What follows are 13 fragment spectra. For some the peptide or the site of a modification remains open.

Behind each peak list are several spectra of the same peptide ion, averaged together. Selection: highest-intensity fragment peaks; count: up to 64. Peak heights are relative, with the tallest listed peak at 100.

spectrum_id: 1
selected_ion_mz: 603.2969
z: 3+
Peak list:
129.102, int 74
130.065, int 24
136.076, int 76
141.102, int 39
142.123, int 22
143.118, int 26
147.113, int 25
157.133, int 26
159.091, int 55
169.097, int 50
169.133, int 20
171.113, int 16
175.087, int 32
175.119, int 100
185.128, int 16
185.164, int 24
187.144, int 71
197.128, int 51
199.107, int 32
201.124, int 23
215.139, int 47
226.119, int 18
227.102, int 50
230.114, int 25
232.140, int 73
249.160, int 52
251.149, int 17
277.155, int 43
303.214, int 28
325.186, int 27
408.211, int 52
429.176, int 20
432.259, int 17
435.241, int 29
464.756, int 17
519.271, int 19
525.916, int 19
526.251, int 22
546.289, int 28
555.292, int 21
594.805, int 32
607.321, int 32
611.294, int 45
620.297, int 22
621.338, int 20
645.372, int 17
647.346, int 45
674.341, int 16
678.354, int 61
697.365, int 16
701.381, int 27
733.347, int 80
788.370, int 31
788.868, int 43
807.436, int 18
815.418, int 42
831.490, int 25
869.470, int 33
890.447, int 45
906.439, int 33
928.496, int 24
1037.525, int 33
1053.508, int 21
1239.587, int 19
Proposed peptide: LTQPEW(ox)FGWSQEKR
Certainty: 0.90
Close rivals: LTQPEWFGW(ox)SQEKR, probability 0.10
Theoretical neutral mass: 1806.8689 Da
Share of listed intensity explained: 40%
Order not fixed by the main ion series: L1-T2, P4-E5, G8-W9, S10-Q11
Ions assigned, assuming the first: 159.091 immonium W, 175.119 y1, 187.144 a2, 197.128 b2-H2O, 215.139 b2, 303.214 y2, 325.186 b3-H2O, 408.211 y6-H2O^2, 429.176 int(PEW(ox)), 432.259 y3, 611.294 y9-H2O^2, 620.297 y9^2, 647.346 y5, 733.347 y11^2, 788.370 y12-H2O^2, 788.868 y12-NH3^2, 815.418 y6-H2O, 890.447 y7, 1037.525 y8, 1239.587 y9

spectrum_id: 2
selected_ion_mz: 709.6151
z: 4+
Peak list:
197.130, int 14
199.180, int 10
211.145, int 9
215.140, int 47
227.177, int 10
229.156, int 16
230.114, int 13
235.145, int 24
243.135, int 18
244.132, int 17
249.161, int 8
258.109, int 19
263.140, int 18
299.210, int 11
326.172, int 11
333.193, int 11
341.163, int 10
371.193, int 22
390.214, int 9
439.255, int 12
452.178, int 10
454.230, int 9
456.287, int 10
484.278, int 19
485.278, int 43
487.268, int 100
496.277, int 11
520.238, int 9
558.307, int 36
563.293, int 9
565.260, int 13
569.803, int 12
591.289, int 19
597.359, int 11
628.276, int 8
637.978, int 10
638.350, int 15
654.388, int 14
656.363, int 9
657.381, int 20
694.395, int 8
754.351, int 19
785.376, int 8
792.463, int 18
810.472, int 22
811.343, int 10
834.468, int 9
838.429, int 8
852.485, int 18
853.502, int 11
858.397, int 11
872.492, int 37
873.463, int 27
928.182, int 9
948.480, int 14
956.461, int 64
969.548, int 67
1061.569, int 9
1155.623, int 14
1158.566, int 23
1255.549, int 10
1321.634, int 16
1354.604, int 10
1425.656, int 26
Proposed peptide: AGELLLGVGIPVEQ(deam)HYGPMSEVAPGWK
Certainty: 0.99
Theoretical neutral mass: 2834.4313 Da
Share of listed intensity explained: 39%
Order not fixed by the main ion series: A1-E3, V8-G9, I10-H15, G17-M19, S20-E21, W26-K27
Ions assigned: 230.114 a3, 244.132 y4^2, 258.109 b3, 326.172 int(PVE), 333.193 y2, 341.163 int(PGW), 371.193 b4, 390.214 y3, 439.255 int(IPVE), 456.287 a5, 484.278 b5, 487.268 y4, 558.307 y5, 597.359 b6, 654.388 b7, 657.381 y6, 785.376 y14-H2O^2, 792.463 b9-H2O, 810.472 b9, 873.463 y8, 1158.566 y11, 1321.634 y12

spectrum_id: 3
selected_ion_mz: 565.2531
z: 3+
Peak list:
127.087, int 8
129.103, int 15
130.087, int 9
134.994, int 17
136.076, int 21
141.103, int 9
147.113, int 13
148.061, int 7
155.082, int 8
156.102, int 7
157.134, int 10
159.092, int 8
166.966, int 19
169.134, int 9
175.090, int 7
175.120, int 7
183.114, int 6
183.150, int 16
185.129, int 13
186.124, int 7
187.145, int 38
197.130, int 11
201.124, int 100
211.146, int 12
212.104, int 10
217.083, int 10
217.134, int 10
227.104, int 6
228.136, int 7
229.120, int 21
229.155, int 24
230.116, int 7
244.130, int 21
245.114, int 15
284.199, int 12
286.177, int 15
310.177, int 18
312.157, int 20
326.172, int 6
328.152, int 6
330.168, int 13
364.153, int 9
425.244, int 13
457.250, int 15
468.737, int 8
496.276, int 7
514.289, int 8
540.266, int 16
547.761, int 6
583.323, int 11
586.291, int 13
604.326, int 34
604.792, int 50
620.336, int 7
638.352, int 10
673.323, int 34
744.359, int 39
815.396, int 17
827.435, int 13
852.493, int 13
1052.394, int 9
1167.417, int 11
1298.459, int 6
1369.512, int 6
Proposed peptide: DITLAM(ox)DCAASEFYK
Certainty: 0.99
Theoretical neutral mass: 1692.7375 Da
Share of listed intensity explained: 44%
Order not fixed by the main ion series: D1-I2, L4-A5, M6-C8
Ions assigned: 129.103 y1-H2O, 130.087 y1-NH3, 136.076 immonium Y, 147.113 y1, 201.124 a2, 212.104 int(AAS-H2O), 229.120 b2, 230.116 int(AAS), 286.177 int(TLA), 310.177 y2, 312.157 b3-H2O, 330.168 b3, 364.153 int(SEF), 425.244 b4-H2O, 457.250 y3, 496.276 b5-H2O, 514.289 b5, 586.291 y4, 673.323 y5, 744.359 y6, 815.396 y7

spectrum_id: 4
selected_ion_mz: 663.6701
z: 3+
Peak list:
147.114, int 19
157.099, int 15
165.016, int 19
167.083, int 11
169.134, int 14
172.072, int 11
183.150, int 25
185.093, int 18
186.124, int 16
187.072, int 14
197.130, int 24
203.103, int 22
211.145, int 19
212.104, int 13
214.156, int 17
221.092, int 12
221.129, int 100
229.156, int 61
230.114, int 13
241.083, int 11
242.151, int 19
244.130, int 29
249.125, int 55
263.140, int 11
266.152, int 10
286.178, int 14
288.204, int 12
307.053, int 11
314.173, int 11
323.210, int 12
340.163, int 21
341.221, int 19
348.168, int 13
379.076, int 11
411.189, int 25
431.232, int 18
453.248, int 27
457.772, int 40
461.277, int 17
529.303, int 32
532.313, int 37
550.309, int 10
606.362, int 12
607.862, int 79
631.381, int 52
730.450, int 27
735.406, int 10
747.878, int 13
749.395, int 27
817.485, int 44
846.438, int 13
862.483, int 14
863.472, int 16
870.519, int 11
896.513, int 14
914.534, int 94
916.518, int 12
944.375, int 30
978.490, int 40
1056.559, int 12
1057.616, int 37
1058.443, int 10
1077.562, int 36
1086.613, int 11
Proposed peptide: QIVLNC(cam)GE(diox)EPSVVANTVK
Certainty: 0.99
Theoretical neutral mass: 1987.9885 Da
Share of listed intensity explained: 32%
Order not fixed by the main ion series: Q1-I2, L4-E9, N15-V17
Ions assigned: 147.114 y1, 214.156 a2, 229.156 y2-NH3, 242.151 b2, 286.178 int(SVV), 323.210 b3-H2O, 341.221 b3, 457.772 y9^2, 461.277 y4, 532.313 y5, 631.381 y6, 730.450 y7, 817.485 y8, 914.534 y9, 1058.443 b9-NH3

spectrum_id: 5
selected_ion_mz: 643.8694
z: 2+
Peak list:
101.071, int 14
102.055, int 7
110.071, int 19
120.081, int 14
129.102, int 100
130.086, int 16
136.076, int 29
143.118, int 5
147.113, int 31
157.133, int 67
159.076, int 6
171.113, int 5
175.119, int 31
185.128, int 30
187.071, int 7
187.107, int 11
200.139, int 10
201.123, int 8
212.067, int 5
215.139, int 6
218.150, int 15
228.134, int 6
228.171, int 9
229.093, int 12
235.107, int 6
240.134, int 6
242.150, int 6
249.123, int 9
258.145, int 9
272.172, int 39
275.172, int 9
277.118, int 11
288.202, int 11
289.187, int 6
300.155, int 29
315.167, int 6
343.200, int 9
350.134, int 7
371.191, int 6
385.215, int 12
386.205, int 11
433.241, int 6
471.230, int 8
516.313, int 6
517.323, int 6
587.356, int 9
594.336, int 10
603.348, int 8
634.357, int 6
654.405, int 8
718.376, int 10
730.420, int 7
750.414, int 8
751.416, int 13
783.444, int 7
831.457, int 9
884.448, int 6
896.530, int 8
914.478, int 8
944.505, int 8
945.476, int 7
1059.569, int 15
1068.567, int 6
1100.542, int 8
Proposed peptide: VKDLLDGLSQAK
Certainty: 0.99
Theoretical neutral mass: 1285.7242 Da
Share of listed intensity explained: 32%
Order not fixed by the main ion series: G7-L8, S9-Q10
Ions assigned: 101.071 immonium Q, 129.102 y1-H2O, 130.086 y1-NH3, 147.113 y1, 200.139 y2-H2O, 201.123 y2-NH3, 218.150 y2, 228.171 b2, 343.200 b3, 433.241 y4, 594.336 y11^2, 603.348 y6, 718.376 y7, 831.457 y8, 1059.569 y10

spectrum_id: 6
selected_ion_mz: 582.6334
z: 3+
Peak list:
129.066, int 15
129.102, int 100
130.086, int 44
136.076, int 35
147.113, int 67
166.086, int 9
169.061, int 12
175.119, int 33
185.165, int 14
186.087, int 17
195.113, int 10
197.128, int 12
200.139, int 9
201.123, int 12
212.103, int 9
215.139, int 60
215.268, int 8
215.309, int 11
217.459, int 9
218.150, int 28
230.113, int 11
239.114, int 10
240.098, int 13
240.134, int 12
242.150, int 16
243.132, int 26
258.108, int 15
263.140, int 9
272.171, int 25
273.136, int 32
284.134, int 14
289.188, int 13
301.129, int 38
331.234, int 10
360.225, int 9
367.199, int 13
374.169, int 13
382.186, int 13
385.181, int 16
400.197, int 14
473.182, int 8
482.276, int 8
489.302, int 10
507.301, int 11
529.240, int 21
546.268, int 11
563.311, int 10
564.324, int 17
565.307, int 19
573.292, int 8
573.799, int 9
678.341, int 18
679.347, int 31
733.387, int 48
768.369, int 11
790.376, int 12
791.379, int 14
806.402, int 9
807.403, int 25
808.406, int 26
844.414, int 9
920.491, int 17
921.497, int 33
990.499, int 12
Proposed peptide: HYVEKVQQ(deam)PEFAAAK
Certainty: 0.50
Close rivals: HYVEKVQ(deam)QPEFAAAK, probability 0.50
Ions assigned, assuming the first: 129.102 y1-H2O, 130.086 y1-NH3, 136.076 immonium Y, 147.113 y1, 200.139 y2-H2O, 201.123 y2-NH3, 218.150 y2, 273.136 a2, 289.188 y3, 301.129 b2, 360.225 y4, 367.199 y7^2, 374.169 int(PEF), 382.186 b3-H2O, 400.197 b3, 507.301 y5, 529.240 b4, 733.387 y7, 791.379 b14-H2O^2, 844.414 y8-H2O, 990.499 y9

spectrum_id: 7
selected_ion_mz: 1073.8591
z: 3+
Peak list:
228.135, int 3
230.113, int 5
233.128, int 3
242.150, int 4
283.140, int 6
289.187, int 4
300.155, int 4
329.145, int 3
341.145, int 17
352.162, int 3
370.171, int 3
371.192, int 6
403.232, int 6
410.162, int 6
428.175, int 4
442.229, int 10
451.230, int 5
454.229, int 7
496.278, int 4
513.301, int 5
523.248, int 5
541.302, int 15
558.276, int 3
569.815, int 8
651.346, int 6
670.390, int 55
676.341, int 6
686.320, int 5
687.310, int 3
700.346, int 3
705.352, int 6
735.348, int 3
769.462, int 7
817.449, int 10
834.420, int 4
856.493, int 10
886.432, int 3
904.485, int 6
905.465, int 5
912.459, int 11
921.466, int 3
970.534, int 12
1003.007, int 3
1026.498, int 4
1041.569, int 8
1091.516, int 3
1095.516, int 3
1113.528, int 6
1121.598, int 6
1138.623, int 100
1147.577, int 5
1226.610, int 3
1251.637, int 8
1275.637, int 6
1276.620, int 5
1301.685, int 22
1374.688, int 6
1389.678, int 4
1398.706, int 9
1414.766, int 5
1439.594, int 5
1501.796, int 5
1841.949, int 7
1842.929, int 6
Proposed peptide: QVAADANLAAS(prop)M(ox)YPDQSLYPANSVPAVVER
Certainty: 0.90
Theoretical neutral mass: 3218.5554 Da
Share of listed intensity explained: 61%
Order not fixed by the main ion series: Q1-V2, A3-N7, L8-M12, P14-Q16, P25-V27, V28-R30
Ions assigned: 228.135 b2, 242.150 int(VAA), 283.140 int(PAN), 329.145 int(AADA), 341.145 int(PDQ), 370.171 int(PANS), 403.232 y3, 428.175 int(PDQS), 496.278 int(PAVVE), 569.815 y11^2, 651.346 y12^2, 670.390 y6, 769.462 y7, 856.493 y8, 921.466 y17^2, 970.534 y9, 1003.007 y18^2, 1041.569 y10, 1121.598 y11-NH3, 1138.623 y11, 1275.637 y23^2, 1301.685 y12, 1414.766 y13, 1501.796 y14, 1841.949 y17, 1842.929 y17 M+1

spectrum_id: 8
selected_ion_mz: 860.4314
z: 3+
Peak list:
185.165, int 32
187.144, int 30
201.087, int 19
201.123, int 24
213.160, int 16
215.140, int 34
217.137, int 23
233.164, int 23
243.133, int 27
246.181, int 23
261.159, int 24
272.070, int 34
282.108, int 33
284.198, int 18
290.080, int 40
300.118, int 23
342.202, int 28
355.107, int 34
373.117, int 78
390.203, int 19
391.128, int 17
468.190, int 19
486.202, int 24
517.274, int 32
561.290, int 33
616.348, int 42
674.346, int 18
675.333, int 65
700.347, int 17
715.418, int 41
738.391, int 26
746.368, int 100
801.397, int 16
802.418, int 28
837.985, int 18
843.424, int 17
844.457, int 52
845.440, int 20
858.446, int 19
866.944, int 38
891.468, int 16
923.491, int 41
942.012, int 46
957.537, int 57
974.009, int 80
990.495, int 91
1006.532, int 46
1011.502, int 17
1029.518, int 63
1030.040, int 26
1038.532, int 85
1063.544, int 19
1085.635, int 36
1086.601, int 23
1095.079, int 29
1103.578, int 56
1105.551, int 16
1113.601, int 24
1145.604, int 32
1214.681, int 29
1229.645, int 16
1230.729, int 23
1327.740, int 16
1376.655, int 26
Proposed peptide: LDIATGETVEF(deam)AEVLMIANGEEVK
Certainty: 0.90
Theoretical neutral mass: 2578.2724 Da
Share of listed intensity explained: 25%
Order not fixed by the main ion series: L1-I3, A4-E7, V9-E10, F11-V14, M16-I17, G20-E22, V23-K24
Ions assigned: 201.123 a2, 246.181 y2, 342.202 b3, 561.290 y5, 675.333 y6, 700.347 b7, 746.368 y7, 801.397 b8, 990.495 y9, 1011.502 b10-H2O, 1029.518 b10, 1103.578 y10

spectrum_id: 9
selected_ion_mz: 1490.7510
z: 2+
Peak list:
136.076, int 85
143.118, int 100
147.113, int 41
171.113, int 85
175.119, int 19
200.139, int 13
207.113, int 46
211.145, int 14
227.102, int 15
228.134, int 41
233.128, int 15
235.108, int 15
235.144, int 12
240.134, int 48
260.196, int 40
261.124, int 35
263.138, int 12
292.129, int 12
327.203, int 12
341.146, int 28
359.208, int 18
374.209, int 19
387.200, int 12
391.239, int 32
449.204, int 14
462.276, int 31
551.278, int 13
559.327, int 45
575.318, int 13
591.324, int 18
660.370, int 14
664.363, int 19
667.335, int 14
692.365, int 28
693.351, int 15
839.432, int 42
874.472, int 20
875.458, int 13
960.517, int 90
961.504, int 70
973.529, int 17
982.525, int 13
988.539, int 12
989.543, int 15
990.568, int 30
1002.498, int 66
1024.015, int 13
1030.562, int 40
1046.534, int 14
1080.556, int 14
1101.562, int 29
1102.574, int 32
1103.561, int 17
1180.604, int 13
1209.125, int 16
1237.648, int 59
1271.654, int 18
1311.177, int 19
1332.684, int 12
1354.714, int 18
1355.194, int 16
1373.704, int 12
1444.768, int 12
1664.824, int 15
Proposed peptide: GLSFGGSLIC(cam)PEATRYGLVYFTEAMLK
Certainty: 0.90
Theoretical neutral mass: 2979.4874 Da
Share of listed intensity explained: 43%
Order not fixed by the main ion series: G1-L2, S3-L18
Ions assigned: 136.076 immonium Y, 143.118 a2, 147.113 y1, 171.113 b2, 240.134 b3-H2O, 260.196 y2, 292.129 int(SFG), 374.209 y3-NH3, 387.200 b4-H2O, 391.239 y3, 449.204 int(FTEA), 462.276 y4, 591.324 y5, 692.365 y6, 839.432 y7, 1002.498 y8, 1101.562 y9, 1102.574 y9 M+1, 1103.561 y9 M+2

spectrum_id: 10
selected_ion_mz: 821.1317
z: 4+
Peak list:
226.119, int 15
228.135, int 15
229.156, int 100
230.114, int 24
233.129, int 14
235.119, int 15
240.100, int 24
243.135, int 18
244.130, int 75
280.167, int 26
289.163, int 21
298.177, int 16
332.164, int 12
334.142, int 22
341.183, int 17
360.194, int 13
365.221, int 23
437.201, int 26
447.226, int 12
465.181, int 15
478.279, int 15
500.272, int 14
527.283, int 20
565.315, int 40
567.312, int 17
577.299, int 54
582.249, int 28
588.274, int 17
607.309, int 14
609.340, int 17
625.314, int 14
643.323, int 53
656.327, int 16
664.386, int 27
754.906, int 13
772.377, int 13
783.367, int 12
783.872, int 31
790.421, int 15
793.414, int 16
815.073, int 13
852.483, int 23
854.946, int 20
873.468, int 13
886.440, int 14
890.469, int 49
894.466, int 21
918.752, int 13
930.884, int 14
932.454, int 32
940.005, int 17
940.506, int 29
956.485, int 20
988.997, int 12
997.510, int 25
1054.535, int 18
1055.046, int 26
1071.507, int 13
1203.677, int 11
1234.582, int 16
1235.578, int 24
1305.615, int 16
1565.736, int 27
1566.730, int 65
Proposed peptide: LEDGLPVGVVDVVEGLDGC(gsh)HSANISPDNR
Certainty: 0.90
Theoretical neutral mass: 3280.4976 Da
Share of listed intensity explained: 8%
Order not fixed by the main ion series: L1-E2, D3-L5, V7-E14, G15-S21, A22-I24, S25-D27, N28-R29
Ions assigned: 243.135 b2, 289.163 y2, 588.274 y5, 607.309 b6-H2O, 625.314 b6, 886.440 y8, 918.752 y24^3, 930.884 y15^2

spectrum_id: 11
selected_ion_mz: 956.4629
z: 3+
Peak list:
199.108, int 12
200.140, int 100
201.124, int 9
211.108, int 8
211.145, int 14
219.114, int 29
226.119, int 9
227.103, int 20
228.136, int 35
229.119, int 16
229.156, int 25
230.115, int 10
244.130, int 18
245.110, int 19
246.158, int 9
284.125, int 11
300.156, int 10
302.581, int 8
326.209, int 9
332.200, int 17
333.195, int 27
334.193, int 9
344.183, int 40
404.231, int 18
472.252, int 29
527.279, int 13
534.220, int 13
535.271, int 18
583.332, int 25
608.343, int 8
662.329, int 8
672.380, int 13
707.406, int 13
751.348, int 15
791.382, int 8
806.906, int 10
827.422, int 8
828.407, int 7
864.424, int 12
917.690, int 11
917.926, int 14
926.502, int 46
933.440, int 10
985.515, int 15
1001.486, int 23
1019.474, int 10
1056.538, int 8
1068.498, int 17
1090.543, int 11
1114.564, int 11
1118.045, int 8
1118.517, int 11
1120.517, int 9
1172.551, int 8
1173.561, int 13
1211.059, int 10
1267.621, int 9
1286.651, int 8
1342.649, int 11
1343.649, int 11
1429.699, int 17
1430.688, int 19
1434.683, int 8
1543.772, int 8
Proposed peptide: NLTDYGAFVDLGGVD(mmts)GLLHITDMAWK
Certainty: 0.90
Theoretical neutral mass: 2866.3670 Da
Share of listed intensity explained: 27%
Order not fixed by the main ion series: N1-L2, T3-L17, T21-D22, W25-K26
Ions assigned: 200.140 a2, 211.108 b2-NH3, 228.136 b2, 333.195 y2, 334.193 y2 M+1, 404.231 y3, 535.271 y4, 751.348 y6, 864.424 y7, 1001.486 y8, 1114.564 y9

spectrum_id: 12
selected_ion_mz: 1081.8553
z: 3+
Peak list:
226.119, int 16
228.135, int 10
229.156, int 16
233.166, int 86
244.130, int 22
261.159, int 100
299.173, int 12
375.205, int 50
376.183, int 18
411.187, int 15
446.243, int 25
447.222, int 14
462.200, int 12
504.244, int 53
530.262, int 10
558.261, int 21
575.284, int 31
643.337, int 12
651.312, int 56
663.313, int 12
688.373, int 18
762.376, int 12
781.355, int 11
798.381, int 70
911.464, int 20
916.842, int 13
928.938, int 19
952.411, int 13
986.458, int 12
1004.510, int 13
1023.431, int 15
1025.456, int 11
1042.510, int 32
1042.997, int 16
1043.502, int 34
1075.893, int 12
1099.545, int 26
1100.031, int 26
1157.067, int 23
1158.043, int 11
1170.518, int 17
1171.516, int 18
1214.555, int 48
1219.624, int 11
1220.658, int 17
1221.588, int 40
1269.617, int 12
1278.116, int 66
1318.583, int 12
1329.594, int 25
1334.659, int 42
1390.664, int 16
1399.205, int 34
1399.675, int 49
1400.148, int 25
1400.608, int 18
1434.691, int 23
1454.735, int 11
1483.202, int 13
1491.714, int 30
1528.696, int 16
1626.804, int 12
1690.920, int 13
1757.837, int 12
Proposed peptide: FLN(deam)AEIIEDILDRTAAQDGDMIFFGADNK
Certainty: 0.70
Close rivals: FLNAEIIEDILDRTAAQ(deam)DGDMIFFGADNK, probability 0.25
Ions assigned, assuming the first: 233.166 a2, 244.130 y2-NH3, 261.159 b2, 376.183 b3, 447.222 b4, 504.244 y5, 558.261 b5-H2O, 651.312 y6, 781.355 y7-NH3, 798.381 y7, 911.464 y8, 928.938 y17^2, 986.458 y18^2, 1025.456 y9-NH3, 1042.510 y9, 1042.997 y19^2, 1043.502 y19^2 M+1, 1075.893 precursor-H2O^3, 1099.545 y20^2, 1100.031 y20^2 M+1, 1157.067 y21^2, 1158.043 b21-H2O^2, 1214.555 y11, 1221.588 y22^2, 1269.617 y23-NH3^2, 1278.116 y23^2, 1329.594 y12, 1334.659 y24^2, 1390.664 b25-NH3^2, 1399.205 b25^2, 1434.691 b26^2, 1483.202 b27-H2O^2, 1528.696 y14, 1626.804 b14-H2O

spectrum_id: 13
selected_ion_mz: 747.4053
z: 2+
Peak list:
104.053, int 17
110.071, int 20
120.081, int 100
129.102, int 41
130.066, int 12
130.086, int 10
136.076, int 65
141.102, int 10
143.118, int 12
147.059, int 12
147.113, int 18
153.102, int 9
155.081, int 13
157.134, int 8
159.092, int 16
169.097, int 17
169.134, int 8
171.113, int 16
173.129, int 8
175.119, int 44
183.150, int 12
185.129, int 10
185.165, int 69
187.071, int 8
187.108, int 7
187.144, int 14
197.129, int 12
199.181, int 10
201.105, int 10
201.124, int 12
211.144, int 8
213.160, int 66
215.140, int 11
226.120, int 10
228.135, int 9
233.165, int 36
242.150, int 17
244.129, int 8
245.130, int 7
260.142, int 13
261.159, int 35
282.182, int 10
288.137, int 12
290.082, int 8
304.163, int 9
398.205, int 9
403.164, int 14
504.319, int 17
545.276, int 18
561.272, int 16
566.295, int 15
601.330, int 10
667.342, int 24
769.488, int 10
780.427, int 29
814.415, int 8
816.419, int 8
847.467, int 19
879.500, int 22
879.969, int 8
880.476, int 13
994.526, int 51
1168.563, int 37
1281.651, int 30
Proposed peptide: LVLC(pam)DVLTYVER
Certainty: 0.99
Theoretical neutral mass: 1492.7960 Da
Share of listed intensity explained: 38%
Order not fixed by the main ion series: L1-V2, Y9-V10
Ions assigned: 136.076 immonium Y, 175.119 y1, 185.165 a2, 213.160 b2, 304.163 y2, 403.164 int(LC(pam)D), 566.295 y4, 667.342 y5, 780.427 y6, 879.500 y7, 994.526 y8, 1168.563 y9, 1281.651 y10

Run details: Taxon: Escherichia coli. Fragmentation was carried out by HCD.